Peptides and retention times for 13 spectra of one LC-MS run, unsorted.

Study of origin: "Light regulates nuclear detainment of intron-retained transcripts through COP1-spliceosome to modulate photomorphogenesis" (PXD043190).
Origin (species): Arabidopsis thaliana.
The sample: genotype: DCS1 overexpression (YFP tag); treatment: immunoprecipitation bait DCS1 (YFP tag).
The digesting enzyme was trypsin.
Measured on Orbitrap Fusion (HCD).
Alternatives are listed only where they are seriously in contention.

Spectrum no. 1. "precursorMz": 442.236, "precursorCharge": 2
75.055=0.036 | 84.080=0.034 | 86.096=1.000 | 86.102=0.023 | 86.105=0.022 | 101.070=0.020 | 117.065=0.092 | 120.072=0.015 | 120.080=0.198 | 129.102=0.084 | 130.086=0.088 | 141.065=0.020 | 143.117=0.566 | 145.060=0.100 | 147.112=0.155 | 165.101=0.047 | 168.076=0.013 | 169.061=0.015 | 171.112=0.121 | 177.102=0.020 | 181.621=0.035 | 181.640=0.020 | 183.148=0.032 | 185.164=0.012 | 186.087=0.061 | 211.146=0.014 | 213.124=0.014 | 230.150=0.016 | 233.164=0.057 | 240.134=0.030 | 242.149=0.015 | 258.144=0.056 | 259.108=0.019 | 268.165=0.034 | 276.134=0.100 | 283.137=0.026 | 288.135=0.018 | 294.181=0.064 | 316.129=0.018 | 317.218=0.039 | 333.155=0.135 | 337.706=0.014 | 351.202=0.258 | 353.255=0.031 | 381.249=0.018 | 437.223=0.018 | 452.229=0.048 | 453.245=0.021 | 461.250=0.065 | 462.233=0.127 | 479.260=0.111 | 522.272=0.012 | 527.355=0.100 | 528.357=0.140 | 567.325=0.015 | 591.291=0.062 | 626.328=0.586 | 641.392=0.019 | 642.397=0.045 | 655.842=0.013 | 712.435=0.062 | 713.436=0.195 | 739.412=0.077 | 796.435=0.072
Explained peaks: {"y1": 147.112, "y2": 294.181, "y3": 351.202, "y4": 479.260, "y4(2+)": 240.134, "y5": 626.328, "y6": 739.412, "y7": 796.435, "b2": 145.060, "b3": 258.144, "y1-H2O": 129.102, "y1-NH3": 130.086, "y4-H2O": 461.250, "y4-NH3": 462.233, "a2": 117.065, "a3": 230.150, "int GI-CO": 143.117, "int GI": 171.112, "int QG": 186.087, "int FQ": 276.134, "int FQG": 333.155, "imm. K-NH3": 84.080, "imm. L/I": 86.096, "imm. Q": 101.070, "imm. F": 120.080}
Top hit: SGIFQGFK (99%)
Recorded at 62.3 min

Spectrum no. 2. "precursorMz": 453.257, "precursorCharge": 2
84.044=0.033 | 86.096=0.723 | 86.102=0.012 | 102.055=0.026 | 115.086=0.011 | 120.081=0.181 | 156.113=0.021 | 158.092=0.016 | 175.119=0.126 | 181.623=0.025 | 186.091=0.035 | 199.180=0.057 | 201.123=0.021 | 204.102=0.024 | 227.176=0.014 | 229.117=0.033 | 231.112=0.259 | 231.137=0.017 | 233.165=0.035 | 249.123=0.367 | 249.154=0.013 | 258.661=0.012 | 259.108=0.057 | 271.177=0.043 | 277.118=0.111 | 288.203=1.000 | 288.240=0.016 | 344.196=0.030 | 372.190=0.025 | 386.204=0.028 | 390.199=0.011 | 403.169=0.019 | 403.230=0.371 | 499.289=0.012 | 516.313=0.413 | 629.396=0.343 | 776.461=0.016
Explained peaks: {"y1": 175.119, "y2": 288.203, "y3": 403.230, "y4": 516.313, "y4(2+)": 258.661, "y5": 629.396, "y6": 776.461, "b2": 277.118, "b3": 390.199, "y1-NH3": 158.092, "y2-NH3": 271.177, "y3-NH3": 386.204, "y4-NH3": 499.289, "b2-H2O": 259.108, "b3-H2O": 372.190, "a1": 102.055, "a2": 249.123, "int II-CO": 199.180, "int ID-CO": 201.123, "int II": 227.176, "int ID": 229.117, "imm. E-H2O": 84.044, "imm. L/I": 86.096, "imm. F": 120.081}
Top hit: EFIIDLR (99%)
Recorded at 86.0 min

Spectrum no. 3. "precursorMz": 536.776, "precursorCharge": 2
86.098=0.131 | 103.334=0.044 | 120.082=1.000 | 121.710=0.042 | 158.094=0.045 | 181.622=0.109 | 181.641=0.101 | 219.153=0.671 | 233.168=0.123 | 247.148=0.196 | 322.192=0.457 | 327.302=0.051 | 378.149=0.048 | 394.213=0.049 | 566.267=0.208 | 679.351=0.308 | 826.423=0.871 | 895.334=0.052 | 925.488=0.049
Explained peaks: {"y2": 322.192, "y4": 566.267, "y5": 679.351, "y6": 826.423, "y7": 925.488, "b2": 247.148, "y1-NH3": 158.094, "a2": 219.153, "imm. L/I": 86.098, "imm. F": 120.082}
Top hit: FVFLEDFR (99%)
Recorded at 99.1 min

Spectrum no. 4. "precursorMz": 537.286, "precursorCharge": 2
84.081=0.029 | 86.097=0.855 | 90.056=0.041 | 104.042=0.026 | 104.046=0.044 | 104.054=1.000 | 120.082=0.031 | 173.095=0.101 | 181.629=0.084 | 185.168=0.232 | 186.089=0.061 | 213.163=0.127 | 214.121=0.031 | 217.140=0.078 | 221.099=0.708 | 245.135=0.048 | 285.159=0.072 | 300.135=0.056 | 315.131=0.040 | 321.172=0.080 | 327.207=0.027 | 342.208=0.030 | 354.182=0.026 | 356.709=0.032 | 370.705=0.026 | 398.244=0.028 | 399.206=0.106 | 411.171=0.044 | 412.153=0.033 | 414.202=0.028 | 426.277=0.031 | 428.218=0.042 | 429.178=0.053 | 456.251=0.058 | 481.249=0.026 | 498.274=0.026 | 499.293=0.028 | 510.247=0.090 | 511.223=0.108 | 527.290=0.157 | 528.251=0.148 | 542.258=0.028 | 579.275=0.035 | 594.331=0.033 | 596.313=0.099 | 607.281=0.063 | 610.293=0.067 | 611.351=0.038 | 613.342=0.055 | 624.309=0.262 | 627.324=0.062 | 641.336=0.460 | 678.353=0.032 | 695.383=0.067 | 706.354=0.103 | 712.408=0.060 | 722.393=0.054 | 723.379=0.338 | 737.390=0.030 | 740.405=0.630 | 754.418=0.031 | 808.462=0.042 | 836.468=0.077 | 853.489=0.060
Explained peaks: {"y1": 90.056, "y2": 221.099, "b2": 213.163, "b3": 342.208, "b4": 456.251, "b5": 527.290, "b6": 641.336, "b7": 740.405, "b8": 853.489, "b6-NH3": 624.309, "b7-H2O": 722.393, "b7-NH3": 723.379, "b8-NH3": 836.468, "a2": 185.168, "a5": 499.293, "a6": 613.342, "a7": 712.408, "int NA": 186.089, "int NV": 214.121, "int IM-CO": 217.140, "int IM": 245.135, "int ANV": 285.159, "int NAN": 300.135, "int NVI": 327.207, "int ANVI": 398.244, "int NANV": 399.206, "int IENA": 428.218, "int ENAN": 429.178, "imm. L/I": 86.097, "imm. M": 104.054}
Top hit: VIENANVIMA (99%)
Recorded at 71.6 min

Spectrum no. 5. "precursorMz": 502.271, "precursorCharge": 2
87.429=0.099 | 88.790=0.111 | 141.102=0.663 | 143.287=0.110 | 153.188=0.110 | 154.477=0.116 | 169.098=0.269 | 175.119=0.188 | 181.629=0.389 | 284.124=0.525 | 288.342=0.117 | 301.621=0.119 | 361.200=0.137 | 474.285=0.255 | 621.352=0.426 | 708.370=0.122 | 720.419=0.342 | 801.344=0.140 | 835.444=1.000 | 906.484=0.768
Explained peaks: {"y1": 175.119, "y2": 361.200, "y3": 474.285, "y4": 621.352, "y5": 720.419, "y6": 835.444, "y7": 906.484, "b2": 169.098, "b3": 284.124, "a2": 141.102}
Top hit: PADVFLWR (99%)
Recorded at 85.6 min

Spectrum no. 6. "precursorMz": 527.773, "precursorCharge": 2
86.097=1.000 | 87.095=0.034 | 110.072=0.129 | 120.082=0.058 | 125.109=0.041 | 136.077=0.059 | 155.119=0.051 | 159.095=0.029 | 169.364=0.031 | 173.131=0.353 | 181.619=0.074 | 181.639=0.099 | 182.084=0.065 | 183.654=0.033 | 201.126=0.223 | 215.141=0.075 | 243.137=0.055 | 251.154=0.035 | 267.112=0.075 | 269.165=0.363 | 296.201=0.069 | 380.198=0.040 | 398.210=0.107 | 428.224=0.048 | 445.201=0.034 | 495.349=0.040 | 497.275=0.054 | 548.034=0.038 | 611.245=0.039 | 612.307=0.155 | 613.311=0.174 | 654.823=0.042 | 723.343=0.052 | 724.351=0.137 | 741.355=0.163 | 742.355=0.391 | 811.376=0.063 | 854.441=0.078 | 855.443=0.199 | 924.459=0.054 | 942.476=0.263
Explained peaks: {"y2": 269.165, "y3": 398.210, "y4": 497.275, "y5": 612.307, "y6": 741.355, "y7": 854.441, "b2": 201.126, "y2-H2O": 251.154, "y3-H2O": 380.198, "y6-H2O": 723.343, "b3-H2O": 296.201, "a2": 173.131, "int IE-CO": 215.141, "int IE": 243.137, "int EH": 267.112, "int SIED": 445.201, "imm. L/I": 86.097, "imm. H": 110.072}
Top hit: LSIEDVEHL (99%)
Recorded at 90.9 min

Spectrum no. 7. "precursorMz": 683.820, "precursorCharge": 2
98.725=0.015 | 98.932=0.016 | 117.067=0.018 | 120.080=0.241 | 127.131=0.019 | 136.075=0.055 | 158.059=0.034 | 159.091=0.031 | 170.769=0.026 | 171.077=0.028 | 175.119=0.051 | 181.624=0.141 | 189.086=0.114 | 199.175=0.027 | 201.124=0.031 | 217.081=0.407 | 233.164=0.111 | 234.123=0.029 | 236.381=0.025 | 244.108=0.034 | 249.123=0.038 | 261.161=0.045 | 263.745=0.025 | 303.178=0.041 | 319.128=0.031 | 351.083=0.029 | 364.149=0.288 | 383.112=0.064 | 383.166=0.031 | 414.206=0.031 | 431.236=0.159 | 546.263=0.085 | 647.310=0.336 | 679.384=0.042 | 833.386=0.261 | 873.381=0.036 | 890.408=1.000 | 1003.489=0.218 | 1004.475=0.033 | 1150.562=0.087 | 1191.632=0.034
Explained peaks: {"y1": 175.119, "y2": 303.178, "y3": 431.236, "y4": 546.263, "y5": 647.310, "y6": 833.386, "y7": 890.408, "y8": 1003.489, "y9": 1150.562, "b2": 217.081, "b3": 364.149, "y3-NH3": 414.206, "y7-NH3": 873.381, "a2": 189.086, "int FL-CO": 233.164, "int GW": 244.108, "int FL": 261.161, "imm. F": 120.080, "imm. W": 159.091}
Top hit: SEFLGWTDQQR (99%)
Recorded at 71.3 min

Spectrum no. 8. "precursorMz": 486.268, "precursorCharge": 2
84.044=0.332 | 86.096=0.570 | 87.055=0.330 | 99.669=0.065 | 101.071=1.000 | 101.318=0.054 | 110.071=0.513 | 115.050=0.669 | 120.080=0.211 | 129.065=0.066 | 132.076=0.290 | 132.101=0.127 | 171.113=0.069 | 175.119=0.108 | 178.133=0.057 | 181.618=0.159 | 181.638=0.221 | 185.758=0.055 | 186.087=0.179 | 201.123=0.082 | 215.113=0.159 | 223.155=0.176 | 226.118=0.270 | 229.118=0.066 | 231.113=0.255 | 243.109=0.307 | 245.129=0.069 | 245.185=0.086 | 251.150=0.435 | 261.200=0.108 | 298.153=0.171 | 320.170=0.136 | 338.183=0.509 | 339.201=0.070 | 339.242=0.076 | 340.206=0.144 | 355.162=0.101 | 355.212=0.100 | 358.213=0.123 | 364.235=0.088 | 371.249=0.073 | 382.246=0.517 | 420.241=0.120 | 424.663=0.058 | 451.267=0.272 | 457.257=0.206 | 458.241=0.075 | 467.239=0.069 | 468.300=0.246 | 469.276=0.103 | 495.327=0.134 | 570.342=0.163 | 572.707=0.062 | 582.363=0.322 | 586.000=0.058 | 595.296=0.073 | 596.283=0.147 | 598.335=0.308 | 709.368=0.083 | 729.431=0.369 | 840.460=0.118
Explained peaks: {"y1": 132.101, "y2": 245.185, "y3": 382.246, "y4": 495.327, "y5": 582.363, "y6": 729.431, "b2": 115.050, "b3": 243.109, "y3-H2O": 364.235, "y7-NH3": 840.460, "y7-H2O(2+)": 420.241, "a2": 87.055, "a3": 215.113, "int SLH-H2O": 320.170, "int SLH": 338.183, "int SLHI": 451.267, "imm. Q-NH3": 84.044, "imm. L/I": 86.096, "imm. Q": 101.071, "imm. H": 110.071, "imm. F": 120.080}
Top hit: GGQFSLHIL (99%)
Recorded at 89.6 min

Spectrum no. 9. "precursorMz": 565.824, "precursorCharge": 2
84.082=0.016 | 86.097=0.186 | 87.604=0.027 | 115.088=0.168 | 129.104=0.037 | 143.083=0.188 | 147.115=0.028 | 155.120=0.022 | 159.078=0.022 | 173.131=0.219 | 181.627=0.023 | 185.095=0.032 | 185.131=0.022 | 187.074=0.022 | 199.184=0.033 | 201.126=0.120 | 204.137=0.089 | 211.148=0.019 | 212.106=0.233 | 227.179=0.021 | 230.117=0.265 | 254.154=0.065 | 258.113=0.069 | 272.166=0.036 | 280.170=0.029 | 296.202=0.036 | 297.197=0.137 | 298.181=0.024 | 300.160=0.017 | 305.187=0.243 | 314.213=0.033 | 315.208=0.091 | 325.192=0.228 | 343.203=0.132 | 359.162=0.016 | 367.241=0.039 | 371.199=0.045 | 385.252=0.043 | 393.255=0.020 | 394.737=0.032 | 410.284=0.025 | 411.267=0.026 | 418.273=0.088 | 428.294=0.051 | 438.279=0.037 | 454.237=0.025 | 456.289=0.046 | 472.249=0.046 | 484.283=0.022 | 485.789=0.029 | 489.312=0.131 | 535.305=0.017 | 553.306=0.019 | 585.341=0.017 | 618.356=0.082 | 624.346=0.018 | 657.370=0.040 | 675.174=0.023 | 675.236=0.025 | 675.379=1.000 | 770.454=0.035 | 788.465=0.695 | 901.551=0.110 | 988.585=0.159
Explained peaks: {"y1": 147.115, "y2": 204.137, "y3": 305.187, "y4": 418.273, "y5": 489.312, "y6": 618.356, "y7": 675.379, "y8": 788.465, "y8(2+)": 394.737, "y9": 901.551, "y10": 988.585, "b2": 143.083, "b3": 230.117, "b4": 343.203, "b5": 456.289, "y1-H2O": 129.104, "y7-H2O": 657.370, "y8-H2O": 770.454, "y10-H2O(2+)": 485.789, "b3-H2O": 212.106, "b4-H2O": 325.192, "b5-H2O": 438.279, "b7-H2O": 624.346, "a2": 115.088, "a4": 315.208, "a5": 428.294, "int AS": 159.078, "int SL-CO": 173.131, "int AL": 185.131, "int GE": 187.074, "int LL-CO": 199.184, "int SL": 201.126, "int LL": 227.179, "int ASL-H2O": 254.154, "int GEA": 258.113, "int ASL": 272.166, "int SLL-H2O": 296.202, "int LGE": 300.160, "int SLL": 314.213, "int LGEA": 371.199, "int ASLL": 385.252, "imm. K-NH3": 84.082, "imm. L/I": 86.097}
Top hit: AASLLGEALTGK (99%)
Recorded at 75.5 min

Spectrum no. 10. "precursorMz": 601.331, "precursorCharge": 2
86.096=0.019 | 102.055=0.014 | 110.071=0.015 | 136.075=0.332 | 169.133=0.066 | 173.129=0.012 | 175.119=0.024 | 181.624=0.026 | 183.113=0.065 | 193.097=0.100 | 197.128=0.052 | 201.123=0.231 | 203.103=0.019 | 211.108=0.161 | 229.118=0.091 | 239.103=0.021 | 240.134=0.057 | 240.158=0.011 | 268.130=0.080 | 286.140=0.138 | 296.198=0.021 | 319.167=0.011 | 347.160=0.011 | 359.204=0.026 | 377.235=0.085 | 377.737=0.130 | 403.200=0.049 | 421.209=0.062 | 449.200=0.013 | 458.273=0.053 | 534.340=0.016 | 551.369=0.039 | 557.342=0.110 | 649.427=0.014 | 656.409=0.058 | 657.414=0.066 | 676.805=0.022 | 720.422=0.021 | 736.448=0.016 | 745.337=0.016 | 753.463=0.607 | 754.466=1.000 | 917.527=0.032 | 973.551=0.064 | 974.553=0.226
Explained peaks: {"y2": 203.103, "y3": 359.204, "y4": 458.273, "y5": 557.342, "y6": 656.409, "y7": 753.463, "y7(2+)": 377.235, "y9": 973.551, "b2": 229.118, "b3": 286.140, "b4": 449.200, "b2-H2O": 211.108, "b3-H2O": 268.130, "a1": 102.055, "a2": 201.123, "a4": 421.209, "int PV-CO": 169.133, "int PV": 197.128, "int PVV": 296.198, "int PVVVR": 551.369, "imm. Y": 136.075}
Top hit: EVGYPVVVRPS (99%)
Recorded at 59.6 min

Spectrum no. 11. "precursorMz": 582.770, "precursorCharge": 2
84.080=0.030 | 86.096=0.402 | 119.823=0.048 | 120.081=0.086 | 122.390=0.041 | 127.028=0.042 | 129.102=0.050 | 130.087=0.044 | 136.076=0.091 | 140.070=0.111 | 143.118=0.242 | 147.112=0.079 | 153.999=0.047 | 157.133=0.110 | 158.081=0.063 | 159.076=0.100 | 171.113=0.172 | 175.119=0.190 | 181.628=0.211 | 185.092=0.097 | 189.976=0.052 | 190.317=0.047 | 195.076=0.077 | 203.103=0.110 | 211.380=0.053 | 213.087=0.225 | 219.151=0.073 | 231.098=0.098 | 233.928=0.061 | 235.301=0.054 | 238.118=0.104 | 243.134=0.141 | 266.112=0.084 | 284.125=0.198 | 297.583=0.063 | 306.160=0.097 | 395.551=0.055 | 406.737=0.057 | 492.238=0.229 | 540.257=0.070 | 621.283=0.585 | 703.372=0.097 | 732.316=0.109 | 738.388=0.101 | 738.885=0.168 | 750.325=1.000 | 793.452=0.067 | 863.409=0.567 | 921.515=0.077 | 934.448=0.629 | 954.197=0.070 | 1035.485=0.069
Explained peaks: {"y1": 175.119, "y2": 306.160, "y3": 492.238, "y4": 621.283, "y5": 750.325, "y6": 863.409, "y7": 934.448, "y8": 1035.485, "b2": 231.098, "y5-H2O": 732.316, "b2-H2O": 213.087, "b3-H2O": 284.125, "a2": 203.103, "int LE": 243.134, "imm. L/I": 86.096}
Top hit: ETALEEWMR (99%)
Recorded at 82.4 min

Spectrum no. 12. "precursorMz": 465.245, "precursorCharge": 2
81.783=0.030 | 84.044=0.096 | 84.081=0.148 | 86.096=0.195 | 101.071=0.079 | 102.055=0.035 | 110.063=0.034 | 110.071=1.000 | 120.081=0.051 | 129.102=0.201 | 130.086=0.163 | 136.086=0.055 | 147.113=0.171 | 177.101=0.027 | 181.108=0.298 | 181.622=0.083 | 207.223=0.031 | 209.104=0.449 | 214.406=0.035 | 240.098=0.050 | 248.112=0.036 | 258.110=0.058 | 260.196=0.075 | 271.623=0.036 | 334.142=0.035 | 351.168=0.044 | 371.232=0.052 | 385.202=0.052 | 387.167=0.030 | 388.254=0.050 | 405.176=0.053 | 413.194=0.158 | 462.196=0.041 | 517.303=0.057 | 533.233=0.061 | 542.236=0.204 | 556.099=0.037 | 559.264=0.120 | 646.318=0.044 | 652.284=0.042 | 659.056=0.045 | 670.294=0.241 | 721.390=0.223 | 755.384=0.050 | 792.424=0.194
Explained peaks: {"y1": 147.113, "y2": 260.196, "y3": 388.254, "y4": 517.303, "y6": 721.390, "y7": 792.424, "b2": 209.104, "b4": 413.194, "b5": 542.236, "b5(2+)": 271.623, "b6": 670.294, "y1-H2O": 129.102, "y1-NH3": 130.086, "y3-NH3": 371.232, "b3-H2O": 248.112, "b6-H2O": 652.284, "a2": 181.108, "a4": 385.202, "int EQ-H2O": 240.098, "int EQ": 258.110, "int GFE": 334.142, "int FEQ-H2O": 387.167, "int FEQ": 405.176, "int GFEQ": 462.196, "imm. E-H2O": 84.044, "imm. K-NH3": 84.081, "imm. L/I": 86.096, "imm. Q": 101.071, "imm. E": 102.055, "imm. H": 110.071, "imm. F": 120.081}
Top hit: HAGFEQLK (99%)
Recorded at 22.7 min

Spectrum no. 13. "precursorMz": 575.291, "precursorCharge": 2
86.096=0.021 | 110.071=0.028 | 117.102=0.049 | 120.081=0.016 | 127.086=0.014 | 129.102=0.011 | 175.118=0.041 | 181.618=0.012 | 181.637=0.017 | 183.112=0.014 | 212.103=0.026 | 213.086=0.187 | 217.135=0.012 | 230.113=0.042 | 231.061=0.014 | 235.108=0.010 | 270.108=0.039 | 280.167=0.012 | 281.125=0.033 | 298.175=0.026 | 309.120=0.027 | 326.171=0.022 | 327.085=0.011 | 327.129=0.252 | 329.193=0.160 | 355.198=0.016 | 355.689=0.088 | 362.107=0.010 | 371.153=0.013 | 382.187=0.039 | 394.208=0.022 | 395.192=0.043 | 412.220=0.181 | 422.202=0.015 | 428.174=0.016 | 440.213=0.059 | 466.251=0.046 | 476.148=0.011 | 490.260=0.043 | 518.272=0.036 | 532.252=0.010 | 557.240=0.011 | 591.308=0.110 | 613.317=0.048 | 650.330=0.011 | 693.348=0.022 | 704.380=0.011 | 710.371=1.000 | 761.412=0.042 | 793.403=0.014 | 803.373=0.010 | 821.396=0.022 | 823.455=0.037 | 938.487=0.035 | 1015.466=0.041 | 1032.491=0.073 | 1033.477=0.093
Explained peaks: {"y1": 175.118, "y3": 329.193, "y4": 466.251, "y5": 613.317, "y6": 710.371, "y6(2+)": 355.689, "y7": 823.455, "y8": 938.487, "y9(2+)": 518.272, "b3": 212.103, "b4": 327.129, "b5": 440.213, "b8": 821.396, "y6-NH3": 693.348, "b4-H2O": 309.120, "b5-H2O": 422.202, "a5": 412.220, "int PD": 213.086, "int GPD": 270.108, "int PDI": 326.171, "int PFH": 382.187, "imm. L/I": 86.096, "imm. H": 110.071, "imm. F": 120.081}
Top hit: GGPDIPFHPGR (99%)
Recorded at 50.5 min